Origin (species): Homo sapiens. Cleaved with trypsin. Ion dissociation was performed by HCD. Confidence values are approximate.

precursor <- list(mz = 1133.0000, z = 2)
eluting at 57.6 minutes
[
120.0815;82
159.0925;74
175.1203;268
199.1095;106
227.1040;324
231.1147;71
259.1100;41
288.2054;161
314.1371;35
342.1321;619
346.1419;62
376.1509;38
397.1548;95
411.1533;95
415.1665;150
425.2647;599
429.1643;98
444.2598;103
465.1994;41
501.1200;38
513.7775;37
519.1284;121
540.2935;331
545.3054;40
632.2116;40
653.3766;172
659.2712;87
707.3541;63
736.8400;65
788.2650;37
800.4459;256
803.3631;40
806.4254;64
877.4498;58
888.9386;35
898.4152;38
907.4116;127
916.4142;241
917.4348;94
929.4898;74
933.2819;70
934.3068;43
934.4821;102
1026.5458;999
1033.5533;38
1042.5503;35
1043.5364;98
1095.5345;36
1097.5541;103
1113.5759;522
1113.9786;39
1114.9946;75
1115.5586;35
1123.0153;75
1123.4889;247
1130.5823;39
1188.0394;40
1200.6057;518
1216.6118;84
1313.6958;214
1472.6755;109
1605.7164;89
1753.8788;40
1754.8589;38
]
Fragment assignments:
  175.1203 y1
  288.2054 y2
  425.2647 y3
  540.2935 y4
  653.3766 y5
  800.4459 y6
  929.4898 y7
  1026.5458 y8
  1113.5759 y9
  1200.6057 y10
  1313.6958 y11
  259.1100 b2-H2O
  346.1419 b3-H2O
  659.2712 b6-H2O
  199.1095 internal-PE-CO
  227.1040 internal-PE
  314.1371 internal-SPE
  342.1321 internal-PED
  429.1643 internal-SPED
  120.0815 Imm-F
Putative peptide: Q(+0.98)FSSPEDC(+57.02)LSSPEFLDHIR
Match probability: 80%
Competing matches: QFSSPEDC(+57.02)LSSPEFLDHIR selected as M+1 - 10%
A deamidated peptide is hard to tell from a heavier isotope of the unmodified one.
Taxon: Homo sapiens